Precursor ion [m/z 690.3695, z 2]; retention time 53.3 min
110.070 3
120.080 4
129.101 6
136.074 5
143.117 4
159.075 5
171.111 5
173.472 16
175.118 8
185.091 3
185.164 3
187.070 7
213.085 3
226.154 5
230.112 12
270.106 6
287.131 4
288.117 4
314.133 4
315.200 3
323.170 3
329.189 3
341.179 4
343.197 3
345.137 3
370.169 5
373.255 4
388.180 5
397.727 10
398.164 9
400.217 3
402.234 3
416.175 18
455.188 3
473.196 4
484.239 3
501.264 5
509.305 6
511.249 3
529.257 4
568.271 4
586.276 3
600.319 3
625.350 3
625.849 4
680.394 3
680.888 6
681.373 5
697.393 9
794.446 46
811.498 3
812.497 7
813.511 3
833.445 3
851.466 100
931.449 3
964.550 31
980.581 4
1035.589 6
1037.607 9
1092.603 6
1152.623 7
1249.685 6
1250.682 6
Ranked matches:
1) GETGAIGPPGLTGPR [confident, 99%]
Modified residues: none | Elemental formula: C59H98N18O20 | Theoretical neutral mass: 1378.7205 Da | Intensity explained: 65% | Neutral mass: 1378.724 Da
Fragment ions:
| m/z | ion |
|---|---|
| 143.117 | internal IG-CO |
| 159.075 | a2 |
| 171.111 | internal IG |
| 175.118 | y1 |
| 187.070 | b2 |
| 230.112 | internal TGA |
| 270.106 | b3-H2O |
| 288.117 | b3 |
| 329.189 | y3 |
| 343.197 | internal TGAI |
| 345.137 | b4 |
| 388.180 | a5 |
| 397.727 | y8^2 |
| 398.164 | b5-H2O |
| 416.175 | b5 |
| 501.264 | a6 |
| 511.249 | b6-H2O |
| 529.257 | b6 |
| 568.271 | b7-H2O |
| 586.276 | b7 |
| 697.393 | y7 |
| 794.446 | y8 |
| 851.466 | y9 |
| 964.550 | y10 |
| 1035.589 | y11 |
| 1092.603 | y12 |

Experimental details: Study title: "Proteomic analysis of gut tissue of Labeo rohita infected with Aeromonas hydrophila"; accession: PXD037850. The sample material stems from Labeo rohita. Sample conditions: material: intestine tissue; treatment: vehicle (PBS injection); time: 48 hours post infection. Peptides were generated by digestion with trypsin. Fragmentation: HCD; instrument: Orbitrap Fusion.